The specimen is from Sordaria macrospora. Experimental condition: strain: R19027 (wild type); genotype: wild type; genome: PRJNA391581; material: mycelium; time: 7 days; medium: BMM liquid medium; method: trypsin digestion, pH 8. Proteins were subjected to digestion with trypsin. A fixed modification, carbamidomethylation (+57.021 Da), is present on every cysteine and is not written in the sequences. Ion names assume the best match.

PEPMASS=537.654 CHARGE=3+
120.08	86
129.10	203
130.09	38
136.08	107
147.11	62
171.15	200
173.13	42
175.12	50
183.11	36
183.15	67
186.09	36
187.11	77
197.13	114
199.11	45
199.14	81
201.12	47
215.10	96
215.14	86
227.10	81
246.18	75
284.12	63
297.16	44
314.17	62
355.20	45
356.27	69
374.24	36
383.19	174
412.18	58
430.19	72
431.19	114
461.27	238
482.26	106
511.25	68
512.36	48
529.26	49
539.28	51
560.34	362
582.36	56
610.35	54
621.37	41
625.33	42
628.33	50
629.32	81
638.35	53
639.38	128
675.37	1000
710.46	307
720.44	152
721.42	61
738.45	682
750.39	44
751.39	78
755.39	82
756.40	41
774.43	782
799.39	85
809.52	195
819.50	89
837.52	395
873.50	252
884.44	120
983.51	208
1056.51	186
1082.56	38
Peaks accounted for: 129.10: b2 2+, 130.09: y1-NH3, 147.11: y1, 171.15: int(VV-CO), 187.11: int(VS), 197.13: int(VP), 199.11: int(PE-CO), 199.14: int(VV), 215.10: int(VD), 227.10: int(PE), 246.18: y2, 284.12: int(PEG), 374.24: y3, 383.19: int(VPEG), 430.19: int(DVSQ), 461.27: y4, 482.26: int(PEGVV), 560.34: y5, 582.36: b5, 621.37: b6-H2O, 639.38: b6, 675.37: y6, 710.46: a7, 720.44: b7-H2O, 721.42: b7-NH3, 738.45: b7, 774.43: y7, 809.52: a8, 819.50: b8-H2O, 837.52: b8, 873.50: y8
Proposed peptide: KKVPEGVVVDVSQVK (confident, 99%)
Modified residues: none; Chemical formula: C72H127N19O22; Calculated monoisotopic mass: 1609.9403 Da; Intensity explained: 73%; Cleavages seen: 11 of 14; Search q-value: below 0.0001
Probable second peptide in the scan: ELANTVVESETYKK, 3+, precursor 537.61. Ions: 314.17: b3, 529.26: b5, 628.33: b6, 755.39: y6, 884.44: y7, 983.51: y8